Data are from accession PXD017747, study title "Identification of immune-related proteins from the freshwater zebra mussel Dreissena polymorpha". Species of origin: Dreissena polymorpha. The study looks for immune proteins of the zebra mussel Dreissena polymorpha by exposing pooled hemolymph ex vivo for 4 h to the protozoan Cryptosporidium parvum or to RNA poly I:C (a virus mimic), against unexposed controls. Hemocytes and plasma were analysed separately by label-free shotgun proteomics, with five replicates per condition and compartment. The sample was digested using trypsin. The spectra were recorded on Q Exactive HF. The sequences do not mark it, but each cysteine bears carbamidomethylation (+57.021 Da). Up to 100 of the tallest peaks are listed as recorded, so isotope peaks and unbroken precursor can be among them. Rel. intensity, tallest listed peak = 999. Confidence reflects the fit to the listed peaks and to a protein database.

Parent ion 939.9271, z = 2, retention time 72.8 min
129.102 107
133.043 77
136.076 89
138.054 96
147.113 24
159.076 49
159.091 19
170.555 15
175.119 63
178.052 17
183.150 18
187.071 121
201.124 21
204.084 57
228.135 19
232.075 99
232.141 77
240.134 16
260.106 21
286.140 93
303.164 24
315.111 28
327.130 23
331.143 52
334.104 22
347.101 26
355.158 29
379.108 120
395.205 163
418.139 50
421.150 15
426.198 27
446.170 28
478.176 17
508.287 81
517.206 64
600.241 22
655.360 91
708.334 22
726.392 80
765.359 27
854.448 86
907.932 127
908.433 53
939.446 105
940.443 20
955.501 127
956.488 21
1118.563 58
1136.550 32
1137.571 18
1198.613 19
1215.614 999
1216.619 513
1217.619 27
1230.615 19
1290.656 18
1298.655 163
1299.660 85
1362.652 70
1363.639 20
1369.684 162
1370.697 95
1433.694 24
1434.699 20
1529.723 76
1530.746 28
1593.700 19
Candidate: DAVCAM(+15.99)PYTQAFIYGR
Est. probability: 0.99
Modified residues: oxidation on M6
Formula: C83H123N21O25S2
Theoretical neutral mass: 1877.8440 Da
Error: -2.3 ppm
Matched intensity: 80%
Cleavages seen: 14 of 15
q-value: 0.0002
Protein's organism: Dreissena polymorpha
Residues whose order the peaks leave open: D1-A2
Labelled peaks:
133.043  Imm-C(cam)
136.076  Imm-Y
159.076  a2
175.119  y1
187.071  b2
232.075  internal CA
232.141  y2
260.106  internal VC
286.140  b3
331.143  internal AVC
379.108  internal CAM(+15.99)
395.205  y3
446.170  b4
478.176  internal VCAM(+15.99)
508.287  y4
517.206  b5
600.241  b6-CH4SO
655.360  y5
708.334  internal PYTQAF
726.392  y6
854.448  y7
907.932  precursor-CH4SO^2
908.433  precursor-CH4SO^2 iso1
955.501  y8
1118.563  y9
1215.614  y10
1216.619  y10 iso1
1217.619  y10 iso2
1298.655  y11-CH4SO
1299.660  y11-CH4SO iso1
1362.652  y11
1369.684  y12-CH4SO
1370.697  y12-CH4SO iso1
1433.694  y12
1434.699  y12 iso1
1529.723  y13-CH4SO